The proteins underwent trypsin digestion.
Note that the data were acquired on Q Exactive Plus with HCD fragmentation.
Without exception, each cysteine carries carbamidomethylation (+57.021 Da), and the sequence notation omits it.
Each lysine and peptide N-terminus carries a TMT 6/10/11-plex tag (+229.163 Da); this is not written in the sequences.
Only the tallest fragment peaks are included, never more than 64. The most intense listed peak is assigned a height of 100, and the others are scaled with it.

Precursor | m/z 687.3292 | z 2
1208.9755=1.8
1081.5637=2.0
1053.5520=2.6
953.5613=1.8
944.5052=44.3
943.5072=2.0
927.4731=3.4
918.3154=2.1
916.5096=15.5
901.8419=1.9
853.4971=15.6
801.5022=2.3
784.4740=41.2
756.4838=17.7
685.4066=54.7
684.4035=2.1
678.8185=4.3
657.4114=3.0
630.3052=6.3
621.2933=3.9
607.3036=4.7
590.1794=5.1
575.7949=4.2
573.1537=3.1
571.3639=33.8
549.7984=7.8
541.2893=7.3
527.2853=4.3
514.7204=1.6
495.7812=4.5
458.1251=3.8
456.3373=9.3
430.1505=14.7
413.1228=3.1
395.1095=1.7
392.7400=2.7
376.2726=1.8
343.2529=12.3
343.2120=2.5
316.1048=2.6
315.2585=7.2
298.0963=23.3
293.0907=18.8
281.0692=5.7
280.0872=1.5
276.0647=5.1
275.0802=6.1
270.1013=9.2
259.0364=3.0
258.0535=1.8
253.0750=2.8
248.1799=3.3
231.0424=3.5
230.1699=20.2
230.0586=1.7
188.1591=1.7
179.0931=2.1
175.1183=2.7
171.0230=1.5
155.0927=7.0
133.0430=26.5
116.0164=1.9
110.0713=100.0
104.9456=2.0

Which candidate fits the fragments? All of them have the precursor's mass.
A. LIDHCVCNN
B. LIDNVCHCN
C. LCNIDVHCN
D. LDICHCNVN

B
Matched b and y ions: 5 for A, 12 for B, 7 for C and 3 for D.

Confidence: 0.99
Matched peaks: Imm-H 110.0713; Imm-C(cam) 133.0430; tag ion 230.1699; internal CH-CO 270.1013; y2-H2O 275.0802; y2-NH3 276.0647; y2 293.0907; internal CH 298.0963; a1 315.2585; b1 343.2529; y3-NH3 413.1228; y3 430.1505; b2 456.3373; internal CHC 458.1251; b7++ 541.2893; b3 571.3639; y4-NH3 573.1537; y4 590.1794; a4 657.4114; precursor-NH3++ 678.8185; b4 685.4066; a5 756.4838; b5 784.4740; a6 916.5096; y7 918.3154; b6-NH3 927.4731; b6 944.5052; b7 1081.5637